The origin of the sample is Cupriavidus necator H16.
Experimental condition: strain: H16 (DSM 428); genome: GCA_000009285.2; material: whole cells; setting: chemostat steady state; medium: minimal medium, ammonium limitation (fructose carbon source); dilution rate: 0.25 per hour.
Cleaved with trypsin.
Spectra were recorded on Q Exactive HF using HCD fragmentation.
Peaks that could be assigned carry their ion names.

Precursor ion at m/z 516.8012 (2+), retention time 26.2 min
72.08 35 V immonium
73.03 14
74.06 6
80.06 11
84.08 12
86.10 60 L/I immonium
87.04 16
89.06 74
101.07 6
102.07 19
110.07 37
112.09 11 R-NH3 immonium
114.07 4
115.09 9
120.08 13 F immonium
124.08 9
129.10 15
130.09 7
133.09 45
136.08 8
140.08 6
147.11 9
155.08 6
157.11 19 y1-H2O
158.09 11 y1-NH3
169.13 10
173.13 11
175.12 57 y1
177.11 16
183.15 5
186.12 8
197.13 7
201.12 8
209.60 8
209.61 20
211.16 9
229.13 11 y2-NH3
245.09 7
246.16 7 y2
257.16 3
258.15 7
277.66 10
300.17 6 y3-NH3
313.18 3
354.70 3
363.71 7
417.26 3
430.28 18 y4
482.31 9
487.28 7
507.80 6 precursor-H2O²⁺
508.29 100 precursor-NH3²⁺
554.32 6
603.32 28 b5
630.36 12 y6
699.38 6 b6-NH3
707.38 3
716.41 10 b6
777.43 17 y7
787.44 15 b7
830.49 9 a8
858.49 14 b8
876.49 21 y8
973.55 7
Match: RVFAEIAAR, probability 0.99
PTMs: none | Elemental formula: C46H77N15O12 | Monoisotopic mass: 1031.5876 Da | Mass error: +0.2 ppm | Share of listed intensity explained: 50% | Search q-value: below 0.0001 | Residues whose order the peaks leave open: A4-E5